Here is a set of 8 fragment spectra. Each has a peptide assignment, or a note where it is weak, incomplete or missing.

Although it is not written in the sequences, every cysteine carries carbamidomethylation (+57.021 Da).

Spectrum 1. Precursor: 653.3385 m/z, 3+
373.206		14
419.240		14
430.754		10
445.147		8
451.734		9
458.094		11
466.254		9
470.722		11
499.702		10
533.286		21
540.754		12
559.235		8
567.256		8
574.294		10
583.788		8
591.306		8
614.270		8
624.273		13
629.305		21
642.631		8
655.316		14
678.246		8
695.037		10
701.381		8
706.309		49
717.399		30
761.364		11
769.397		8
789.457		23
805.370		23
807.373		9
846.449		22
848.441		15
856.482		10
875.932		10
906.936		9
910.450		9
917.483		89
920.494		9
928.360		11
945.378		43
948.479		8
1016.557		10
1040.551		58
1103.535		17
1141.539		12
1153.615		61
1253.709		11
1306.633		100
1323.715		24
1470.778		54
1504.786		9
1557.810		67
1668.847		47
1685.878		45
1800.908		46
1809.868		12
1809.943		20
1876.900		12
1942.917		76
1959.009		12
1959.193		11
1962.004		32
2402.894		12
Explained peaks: b7-H2O^2+ (419.240); y4 (559.235); b5 (629.305); y5 (706.309); y6 (805.370); b9 (1040.551); y9 (1103.535); b10 (1153.615)
Interpretation: SYLHQILQGIVFCHSR
Conf.: fairly confident
PTMs: only the fixed ones

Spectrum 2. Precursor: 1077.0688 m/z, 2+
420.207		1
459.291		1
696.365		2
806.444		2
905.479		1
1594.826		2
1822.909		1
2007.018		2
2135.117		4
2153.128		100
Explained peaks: y4 (459.291); b7 (696.365); y7 (806.444); y14 (1594.826); b17 (1822.909); b19 (2007.018); p (2153.128)
Interpretation: TGSVTLHTQTAIHFAEQLAK
Conf.: fairly confident
PTMs: none

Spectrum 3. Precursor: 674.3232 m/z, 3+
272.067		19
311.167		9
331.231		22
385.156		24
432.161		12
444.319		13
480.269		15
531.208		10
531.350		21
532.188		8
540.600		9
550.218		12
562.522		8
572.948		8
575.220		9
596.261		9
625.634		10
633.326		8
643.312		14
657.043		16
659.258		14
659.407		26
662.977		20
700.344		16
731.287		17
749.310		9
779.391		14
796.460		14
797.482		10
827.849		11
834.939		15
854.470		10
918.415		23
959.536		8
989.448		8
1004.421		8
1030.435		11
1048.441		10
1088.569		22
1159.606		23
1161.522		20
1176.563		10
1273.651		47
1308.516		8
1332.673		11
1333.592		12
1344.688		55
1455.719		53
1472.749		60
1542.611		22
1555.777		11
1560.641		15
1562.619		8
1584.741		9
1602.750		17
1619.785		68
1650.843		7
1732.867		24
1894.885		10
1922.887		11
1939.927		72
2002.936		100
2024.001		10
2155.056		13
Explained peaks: b2-NH3 (272.067); y3 (331.231); b3-NH3 (385.156); y4 (444.319); y8^2+ (480.269); b4-H2O (531.208); y5 (531.350); b4-NH3 (532.188); y14^3+ (540.600); b5-H2O (659.258); y6 (659.407); b6-NH3 (731.287); y7 (796.460); y8 (959.536); y9 (1088.569); y10 (1159.606); y11 (1273.651); y12 (1344.688); y13-NH3 (1455.719); y13 (1472.749); y14-CH4SO (1555.777); y14-NH3 (1602.750); y14 (1619.785); y15 (1732.867)
Interpretation: QCIM(ox)QANAEYHQSILAK
Conf.: confident
PTMs: oxidation on M4

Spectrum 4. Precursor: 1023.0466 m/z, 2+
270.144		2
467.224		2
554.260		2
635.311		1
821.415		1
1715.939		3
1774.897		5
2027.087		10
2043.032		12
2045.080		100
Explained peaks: b4 (467.224); b5 (554.260); b6-H2O (635.311); b8-H2O (821.415); y16 (1715.939)
Interpretation: ETVHSVSVSLAQLSATIFR
Conf.: tentative

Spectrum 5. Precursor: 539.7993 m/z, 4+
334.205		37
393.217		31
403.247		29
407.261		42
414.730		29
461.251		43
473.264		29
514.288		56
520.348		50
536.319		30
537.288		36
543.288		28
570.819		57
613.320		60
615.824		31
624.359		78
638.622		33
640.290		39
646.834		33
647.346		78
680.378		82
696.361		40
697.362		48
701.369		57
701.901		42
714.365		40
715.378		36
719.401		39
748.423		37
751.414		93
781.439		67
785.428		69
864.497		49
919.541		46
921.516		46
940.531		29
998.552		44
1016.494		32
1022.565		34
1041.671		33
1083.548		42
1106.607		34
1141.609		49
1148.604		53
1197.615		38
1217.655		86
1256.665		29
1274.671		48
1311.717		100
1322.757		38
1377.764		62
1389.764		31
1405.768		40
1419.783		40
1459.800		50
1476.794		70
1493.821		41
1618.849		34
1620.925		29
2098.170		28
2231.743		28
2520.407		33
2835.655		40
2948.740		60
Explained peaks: y3 (407.261); y4 (520.348); b6 (613.320); b13^2+ (646.834); y5 (680.378); b7-H2O (696.361); b7 (714.365); y6 (751.414); y7 (864.497); y8 (921.516); b9 (940.531); y9 (1022.565); y10-H2O (1141.609); b12-H2O (1217.655); b13-H2O (1274.671); y12-H2O (1311.717); a14 (1377.764); b14 (1405.768); b15 (1476.794)
Interpretation: GPLHHATILGHTGLACLFLK
Conf.: confident
PTMs: only the fixed ones

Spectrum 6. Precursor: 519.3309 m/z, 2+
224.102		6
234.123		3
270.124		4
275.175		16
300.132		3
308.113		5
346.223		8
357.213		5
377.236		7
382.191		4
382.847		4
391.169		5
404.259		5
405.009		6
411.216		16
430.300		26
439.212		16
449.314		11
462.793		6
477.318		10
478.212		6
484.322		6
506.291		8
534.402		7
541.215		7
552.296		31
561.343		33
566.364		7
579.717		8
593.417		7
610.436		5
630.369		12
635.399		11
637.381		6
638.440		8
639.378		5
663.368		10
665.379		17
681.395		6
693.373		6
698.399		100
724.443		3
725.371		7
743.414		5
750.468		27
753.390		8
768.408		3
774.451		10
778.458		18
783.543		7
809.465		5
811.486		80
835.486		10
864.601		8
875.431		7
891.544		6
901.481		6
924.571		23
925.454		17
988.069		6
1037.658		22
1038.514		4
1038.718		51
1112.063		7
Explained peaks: internal IHM (382.191); y4 (430.300); internal IHMG (439.212); y8^2+ (462.793); b4 (477.318); y5 (561.343); a6 (637.381); b6 (665.379); y6 (698.399); a7 (750.468); b7 (778.458); y7 (811.486); b8 (891.544); y8 (924.571); p (1037.658)
Interpretation: LLIHMGLLK
Conf.: confident
PTMs: none

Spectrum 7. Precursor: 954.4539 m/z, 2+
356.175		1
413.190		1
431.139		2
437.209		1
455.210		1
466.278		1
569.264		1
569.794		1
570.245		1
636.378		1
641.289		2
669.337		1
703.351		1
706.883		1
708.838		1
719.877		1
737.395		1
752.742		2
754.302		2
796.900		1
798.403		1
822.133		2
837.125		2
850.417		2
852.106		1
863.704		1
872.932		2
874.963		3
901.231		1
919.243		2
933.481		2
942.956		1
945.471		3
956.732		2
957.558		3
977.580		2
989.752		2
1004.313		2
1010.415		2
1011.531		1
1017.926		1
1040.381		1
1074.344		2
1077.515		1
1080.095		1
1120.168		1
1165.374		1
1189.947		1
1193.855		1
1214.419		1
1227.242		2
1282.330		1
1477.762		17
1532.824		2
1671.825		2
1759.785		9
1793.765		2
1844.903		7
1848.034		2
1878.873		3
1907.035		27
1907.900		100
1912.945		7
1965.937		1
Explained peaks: b4 (431.139); b6 (641.289); b7-H2O (754.302); y13^2+ (796.900); y12 (1477.762); p (1907.900)
Interpretation: ADEDPIMGFHQM(ox)FLLK
Conf.: tentative
Other contenders: ADEDPIM(ox)GFHQMFLLK [doubtful]
The fragments leave the site open.

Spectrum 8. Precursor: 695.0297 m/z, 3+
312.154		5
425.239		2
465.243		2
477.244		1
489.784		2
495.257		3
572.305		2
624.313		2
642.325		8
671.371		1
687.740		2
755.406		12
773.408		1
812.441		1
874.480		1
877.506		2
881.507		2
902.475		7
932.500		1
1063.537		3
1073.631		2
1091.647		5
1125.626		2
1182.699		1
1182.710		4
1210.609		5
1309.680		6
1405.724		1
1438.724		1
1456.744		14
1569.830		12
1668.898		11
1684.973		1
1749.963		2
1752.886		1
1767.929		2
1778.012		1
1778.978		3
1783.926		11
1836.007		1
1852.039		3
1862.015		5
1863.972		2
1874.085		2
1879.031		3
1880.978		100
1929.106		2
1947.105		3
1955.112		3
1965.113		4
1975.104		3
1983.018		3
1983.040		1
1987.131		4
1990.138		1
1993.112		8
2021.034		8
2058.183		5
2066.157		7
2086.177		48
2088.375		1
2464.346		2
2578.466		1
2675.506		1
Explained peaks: internal PDV (312.154); internal PDVI (425.239); y5 (465.243); internal PDVIF (572.305); internal PDVIFV (671.371); y10 (1063.537); y11 (1210.609); y12 (1309.680); y13-H2O (1438.724); y13 (1456.744); y14 (1569.830); y15 (1668.898); y16 (1783.926); y17 (1880.978)
Interpretation: TTPDVIFVFGFRTHFGGGK
Conf.: confident
PTMs: none

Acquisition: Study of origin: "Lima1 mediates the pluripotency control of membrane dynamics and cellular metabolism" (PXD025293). Derived from Mus musculus. Protease for the digest: trypsin. Acquisition was done on timsTOF Pro. Note that fragments of known charge are reported as if singly charged.